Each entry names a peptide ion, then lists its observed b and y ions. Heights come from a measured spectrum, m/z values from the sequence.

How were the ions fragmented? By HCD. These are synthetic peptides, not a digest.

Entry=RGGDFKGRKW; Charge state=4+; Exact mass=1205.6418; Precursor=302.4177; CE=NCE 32
Product m/z	Abundance (%)	ion
205.097	4	y1
214.130	41	b2
271.151	42	b3
273.661	19	y4 2+
274.498	7	y6 3+
333.192	5	y2
337.708	19	y5 2+
386.178	100	b4
411.243	5	y6 2+
546.315	85	y4
674.410	12	y5
$$$$

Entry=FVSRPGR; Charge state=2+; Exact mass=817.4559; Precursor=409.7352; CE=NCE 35
Product m/z	Abundance (%)	ion
175.119	100	y1
247.144	45	b2
286.667	16	y5 2+
329.193	91	y3
336.201	14	y6 2+
490.277	13	b4
572.326	18	y5
$$$$

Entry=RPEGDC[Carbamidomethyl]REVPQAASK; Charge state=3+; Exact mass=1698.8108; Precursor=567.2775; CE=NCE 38
Product m/z	Abundance (%)	ion
147.113	43	y1
234.145	54	y2
305.182	18	y3
500.717	33	b8 2+
550.251	57	b9 2+
555.252	100	b5
573.290	64	y10 2+
662.807	88	b11 2+
698.325	68	b12 2+
733.844	49	b13 2+
777.360	26	b14 2+
$$$$

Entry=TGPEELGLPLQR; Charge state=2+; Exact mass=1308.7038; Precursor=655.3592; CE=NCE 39
Product m/z	Abundance (%)	ion
159.076	14	b2
175.119	100	y1
256.129	11	b3
303.178	4	y2
385.172	4	b4
416.262	4	y3
513.314	66	y4
576.325	4	y10 2+
626.398	16	y5
683.420	87	y6
796.504	50	y7
925.547	30	y8
1054.589	13	y9
1151.642	4	y10
$$$$

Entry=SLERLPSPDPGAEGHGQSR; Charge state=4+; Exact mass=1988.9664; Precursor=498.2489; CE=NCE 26
Product m/z	Abundance (%)	ion
175.119	1	y1
201.123	6	b2
300.179	1	b5 2+
321.159	1	y6 2+
332.493	16	y10 3+
348.706	3	b6 2+
385.681	1	y7 2+
392.222	4	b7 2+
403.187	14	y12 3+
421.199	2	y8 2+
440.748	1	b8 2+
447.231	3	y4
449.710	5	y9 2+
464.548	1	y14 3+
486.267	2	b4
498.236	100	y10 2+
554.276	3	y16 3+
555.750	6	y11 2+
584.290	2	y5
597.291	29	y17 3+
599.351	7	b5
604.276	16	y12 2+
634.985	2	y18 3+
641.311	4	y6
647.792	2	y13 2+
696.319	1	y14 2+
770.354	2	y7
783.436	15	b7
841.391	1	y8
898.413	1	y9
995.516	5	b9
$$$$

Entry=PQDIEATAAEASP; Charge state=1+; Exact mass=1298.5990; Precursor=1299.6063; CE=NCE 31
Product m/z	Abundance (%)	ion
226.119	21	b2
341.146	100	b3
454.230	43	b4
583.272	51	b5
654.309	42	b6
755.357	13	b7
826.394	23	b8
897.431	14	b9
1026.474	11	b10
1097.511	8	b11
$$$$

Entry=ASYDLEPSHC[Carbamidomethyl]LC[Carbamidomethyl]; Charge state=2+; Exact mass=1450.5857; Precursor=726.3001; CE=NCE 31
Product m/z	Abundance (%)	ion
159.076	17	b2
179.048	28	y1
292.133	4	y2
387.157	3	y6 2+
437.167	27	b4
452.163	10	y3
550.251	5	b5
589.222	25	y4
676.254	9	y5
679.293	6	b6
773.307	100	y6
902.349	13	y7
1000.437	2	b9
1015.434	12	y8
1130.460	13	y9
1160.468	3	b10
1273.552	2	b11
1293.524	3	y10
$$$$

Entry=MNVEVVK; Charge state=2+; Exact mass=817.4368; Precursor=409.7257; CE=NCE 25
Product m/z	Abundance (%)	ion
147.113	16	y1
246.091	30	b2
246.181	13	y2
287.184	1	y5 2+
344.205	1	y6 2+
345.159	3	b3
345.250	13	y3
474.202	3	b4
474.292	22	y4
573.270	3	b5
573.361	59	y5
672.339	1	b6
687.404	100	y6
$$$$

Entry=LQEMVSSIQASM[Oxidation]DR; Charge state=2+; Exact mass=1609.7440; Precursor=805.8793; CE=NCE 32
Product m/z	Abundance (%)	ion
175.119	35	y1
242.150	42	b2
290.146	9	y2
371.193	41	b3
502.233	9	b4
524.213	18	y4
595.250	23	y5
723.309	47	y6
836.393	27	y7
923.425	40	y8
1010.457	100	y9
1109.526	32	y10
1240.566	16	y11
1369.609	31	y12
$$$$

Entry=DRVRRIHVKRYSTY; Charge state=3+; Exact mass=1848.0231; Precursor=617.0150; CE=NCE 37
Product m/z	Abundance (%)	ion
182.081	100	y1
283.129	39	y2
342.207	18	b5 2+
467.278	24	b7 2+
527.305	23	b4
661.870	44	y10 2+
789.455	24	y12 2+
817.420	38	y6
916.489	37	y7
1053.548	18	y8
$$$$

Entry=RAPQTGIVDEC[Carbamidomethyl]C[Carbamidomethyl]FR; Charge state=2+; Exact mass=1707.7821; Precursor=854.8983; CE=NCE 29
Product m/z	Abundance (%)	ion
175.119	54	y1
228.146	7	b2
322.187	21	y2
611.326	5	b6
642.249	26	y4
771.291	100	y5
938.505	99	b9
1067.548	30	b10
1227.579	8	b11
1256.540	9	y10
1481.651	30	y12
1534.678	8	b13
1552.688	20	y13
$$$$

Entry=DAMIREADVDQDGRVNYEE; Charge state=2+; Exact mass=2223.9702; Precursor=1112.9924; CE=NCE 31
Product m/z	Abundance (%)	ion
148.060	5	y1
187.071	20	b2
277.103	5	y2
318.112	39	b3
431.196	8	b4
587.297	15	b5
716.340	8	b6
786.857	10	b14 2+
787.377	42	b7
866.400	100	y7
902.404	61	b8
1001.472	23	b9
1109.486	43	y9
1116.499	40	b10
$$$$

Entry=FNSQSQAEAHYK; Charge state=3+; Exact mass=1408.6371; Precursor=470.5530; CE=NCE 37
Product m/z	Abundance (%)	ion
147.113	37	y1
224.121	4	y3 2+
259.640	5	y4 2+
262.119	71	b2
310.176	100	y2
349.151	36	b3
359.680	3	y6 2+
447.235	93	y3
467.225	3	y8 2+
477.209	10	b4
518.272	85	y4
564.241	8	b5
647.315	56	y5
718.352	97	y6
846.410	13	y7
933.442	61	y8
1061.501	3	y9
$$$$